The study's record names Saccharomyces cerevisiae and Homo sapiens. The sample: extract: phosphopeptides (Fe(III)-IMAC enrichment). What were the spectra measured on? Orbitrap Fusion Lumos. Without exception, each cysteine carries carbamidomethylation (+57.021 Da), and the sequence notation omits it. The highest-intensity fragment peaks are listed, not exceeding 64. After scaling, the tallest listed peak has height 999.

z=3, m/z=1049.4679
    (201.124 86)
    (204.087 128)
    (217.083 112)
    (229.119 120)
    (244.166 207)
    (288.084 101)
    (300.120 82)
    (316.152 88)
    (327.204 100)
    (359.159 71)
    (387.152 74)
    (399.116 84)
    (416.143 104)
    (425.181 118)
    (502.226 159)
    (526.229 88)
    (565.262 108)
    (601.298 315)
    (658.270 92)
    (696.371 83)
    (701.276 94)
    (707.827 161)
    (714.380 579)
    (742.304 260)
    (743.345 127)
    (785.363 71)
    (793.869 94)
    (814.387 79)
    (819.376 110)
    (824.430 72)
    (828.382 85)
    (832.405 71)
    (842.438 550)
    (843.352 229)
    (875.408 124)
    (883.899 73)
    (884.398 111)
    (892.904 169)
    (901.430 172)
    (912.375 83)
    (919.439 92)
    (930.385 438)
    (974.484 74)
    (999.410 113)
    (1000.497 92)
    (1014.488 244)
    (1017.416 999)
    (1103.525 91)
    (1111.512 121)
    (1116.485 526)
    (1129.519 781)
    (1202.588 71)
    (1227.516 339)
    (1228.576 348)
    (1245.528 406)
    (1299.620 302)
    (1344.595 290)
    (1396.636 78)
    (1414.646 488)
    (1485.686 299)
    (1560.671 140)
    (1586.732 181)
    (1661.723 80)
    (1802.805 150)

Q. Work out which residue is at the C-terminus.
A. Lysine, i.e. K.

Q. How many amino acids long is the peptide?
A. Peptide length = 29 residues.

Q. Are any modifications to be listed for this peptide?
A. Modified: yes (phosphorylation on T27).

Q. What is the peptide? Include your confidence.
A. ERTDVIQGDDVADATSEVEVSSTSETT[+79.9663]PK (near certain)

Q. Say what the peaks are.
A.
* 1017.416 = y9
* 1129.519 = b10
* 714.380 = b6
* 842.438 = b7
* 1116.485 = y10
* 1414.646 = b13
* 930.385 = y8
* 1245.528 = y11
* 1228.576 = b11
* 1227.516 = y11-H2O
* 601.298 = b5
* 1299.620 = b12
* 1485.686 = b14
* 1344.595 = y12
* 742.304 = y6
* 1014.488 = b9
* 843.352 = y7
* 244.166 = y2
* 1586.732 = b15
* 892.904 = b17-H2O++
* 707.827 = b13++
* 502.226 = b4
* 1802.805 = b17
* 1560.671 = y14
* 204.087 = y3-H2O++
* 743.345 = b14++
* 875.408 = y17-H3PO4++
* 1111.512 = b10-H2O
* 229.119 = int(EV)
* 425.181 = y3
* 999.410 = y9-H2O
* 217.083 = int(TD)
* 565.262 = b10++
* 416.143 = int(QGDD)
* 288.084 = int(GDD)
* 327.204 = y3-H3PO4
* 793.869 = b15++
* 919.439 = y9-H3PO4
* 316.152 = int(TDV)
* 526.229 = y4
* 201.124 = int(EV-CO)
* 828.382 = b16-H2O++
* 912.375 = y8-H2O
* 696.371 = b6-H2O
* 1661.723 = y15
* 1396.636 = b13-H2O
* 387.152 = int(GDDV)
* 824.430 = b7-H2O
* 785.363 = b15-NH3++
* 832.405 = y8-H3PO4
* 359.159 = int(ADAT)

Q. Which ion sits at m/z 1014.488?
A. The signal at m/z 1014.488 is annotated b9: the first 9 residues (ERTDVIQGD), charge 1+.

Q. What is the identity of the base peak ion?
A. The signal at m/z 1017.416 is annotated y9: the last 9 residues (SSTSETTPK), charge 1+.

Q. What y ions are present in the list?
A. y2, y3, y4, y6, y7, y8, y9, y10, y11, y12, y14 and y15.

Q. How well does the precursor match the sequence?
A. From the calculated m/z, 1049.4681, an error of -0.2 ppm follows.